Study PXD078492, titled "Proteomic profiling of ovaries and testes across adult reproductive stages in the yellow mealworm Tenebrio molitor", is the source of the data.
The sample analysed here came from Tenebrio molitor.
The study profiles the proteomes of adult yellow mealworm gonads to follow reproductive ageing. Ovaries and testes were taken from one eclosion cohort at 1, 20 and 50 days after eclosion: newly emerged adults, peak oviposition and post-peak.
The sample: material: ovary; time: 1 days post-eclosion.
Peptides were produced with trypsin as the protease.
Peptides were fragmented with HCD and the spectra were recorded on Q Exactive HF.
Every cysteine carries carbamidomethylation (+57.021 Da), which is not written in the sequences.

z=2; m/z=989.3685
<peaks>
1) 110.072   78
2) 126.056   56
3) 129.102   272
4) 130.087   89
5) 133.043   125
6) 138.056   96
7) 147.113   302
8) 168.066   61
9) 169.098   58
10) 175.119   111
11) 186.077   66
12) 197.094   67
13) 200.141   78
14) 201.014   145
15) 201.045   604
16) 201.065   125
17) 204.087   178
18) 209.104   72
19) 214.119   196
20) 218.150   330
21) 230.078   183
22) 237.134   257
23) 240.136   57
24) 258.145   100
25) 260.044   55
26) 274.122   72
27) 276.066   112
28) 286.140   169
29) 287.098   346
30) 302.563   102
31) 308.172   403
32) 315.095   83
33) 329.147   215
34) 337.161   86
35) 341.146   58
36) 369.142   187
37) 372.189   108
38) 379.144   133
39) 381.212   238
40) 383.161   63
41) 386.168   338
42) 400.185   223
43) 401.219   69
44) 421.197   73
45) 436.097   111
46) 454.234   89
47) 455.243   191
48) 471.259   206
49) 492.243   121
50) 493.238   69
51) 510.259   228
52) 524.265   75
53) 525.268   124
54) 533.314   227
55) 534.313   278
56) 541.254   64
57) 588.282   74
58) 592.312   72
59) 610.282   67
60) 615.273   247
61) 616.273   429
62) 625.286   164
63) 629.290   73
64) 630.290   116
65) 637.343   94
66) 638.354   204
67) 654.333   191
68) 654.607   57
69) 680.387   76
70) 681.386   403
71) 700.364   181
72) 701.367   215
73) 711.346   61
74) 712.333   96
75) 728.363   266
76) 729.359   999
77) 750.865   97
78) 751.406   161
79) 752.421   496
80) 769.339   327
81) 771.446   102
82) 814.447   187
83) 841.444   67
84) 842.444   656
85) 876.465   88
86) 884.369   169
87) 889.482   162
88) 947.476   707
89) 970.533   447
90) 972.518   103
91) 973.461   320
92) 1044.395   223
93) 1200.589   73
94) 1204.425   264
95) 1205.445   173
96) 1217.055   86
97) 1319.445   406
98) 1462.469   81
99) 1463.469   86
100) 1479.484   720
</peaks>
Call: VNDGICDCCDGSDEYAK (99%)
Modified residues: only the fixed ones
Precursor mass error: +1.9 ppm
Explained intensity: 32%
Bond coverage: 14 of 16
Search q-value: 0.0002
From protein: small monomeric GTPase (GEV33_004300, A0A8J6HPP0)
Protein positions: 77-93
Taxon: Tenebrio molitor
Residues whose order the peaks leave open: V1-N2, G11-S12
Fragment matches:
ion	m/z
y1-H2O+	129.102
y1-NH3+	130.087
immonium C(cam)	133.043
y1+	147.113
b2-NH3+	197.094
y2-H2O+	200.141
b2+	214.119
y2+	218.150
internal DGI	286.140
internal NDG	287.098
b3+	329.147
b4-NH3+	369.142
y3+	381.212
b4+	386.168
internal NDGI	400.185
internal CDC	436.097
y4-H2O+	492.243
y4+	510.259
y5+	625.286
y7+	769.339
y8+	884.369
y9+	1044.395
y10+	1204.425
y11+	1319.445
y12-NH3+	1462.469
y12-NH3+ isotope	1463.469
y12+	1479.484